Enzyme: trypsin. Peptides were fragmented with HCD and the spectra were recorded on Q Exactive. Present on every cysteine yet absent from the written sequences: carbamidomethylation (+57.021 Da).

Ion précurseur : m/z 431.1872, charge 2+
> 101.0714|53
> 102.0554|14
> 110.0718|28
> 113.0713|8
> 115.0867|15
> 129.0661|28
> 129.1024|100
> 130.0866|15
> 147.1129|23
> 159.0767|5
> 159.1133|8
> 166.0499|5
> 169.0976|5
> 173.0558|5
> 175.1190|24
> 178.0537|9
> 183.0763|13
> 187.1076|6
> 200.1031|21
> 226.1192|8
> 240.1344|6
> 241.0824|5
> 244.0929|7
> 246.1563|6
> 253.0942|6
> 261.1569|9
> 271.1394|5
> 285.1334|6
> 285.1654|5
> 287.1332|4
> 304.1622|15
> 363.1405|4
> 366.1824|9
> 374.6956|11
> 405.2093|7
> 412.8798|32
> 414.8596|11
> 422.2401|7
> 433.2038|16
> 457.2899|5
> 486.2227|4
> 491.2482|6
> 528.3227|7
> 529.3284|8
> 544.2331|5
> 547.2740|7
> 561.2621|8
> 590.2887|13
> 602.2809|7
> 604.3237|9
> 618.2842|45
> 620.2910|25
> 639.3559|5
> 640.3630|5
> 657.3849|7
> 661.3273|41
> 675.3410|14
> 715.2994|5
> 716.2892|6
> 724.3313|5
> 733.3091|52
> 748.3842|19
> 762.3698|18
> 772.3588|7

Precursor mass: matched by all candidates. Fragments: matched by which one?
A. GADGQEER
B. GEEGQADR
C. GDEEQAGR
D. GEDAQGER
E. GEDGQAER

A
The number of matched b and y ions is 8 for A, 1 for B, 2 for C, 2 for D and 2 for E.

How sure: 99%
Annotated peaks:
101.0714,a2
102.0554,imm E
129.0661,b2
175.1190,y1
244.0929,b3
287.1332,y2-17
304.1622,y2
433.2038,y3
544.2331,y4-17
561.2621,y4
618.2842,y5
715.2994,y6-18
716.2892,y6-17
733.3091,y6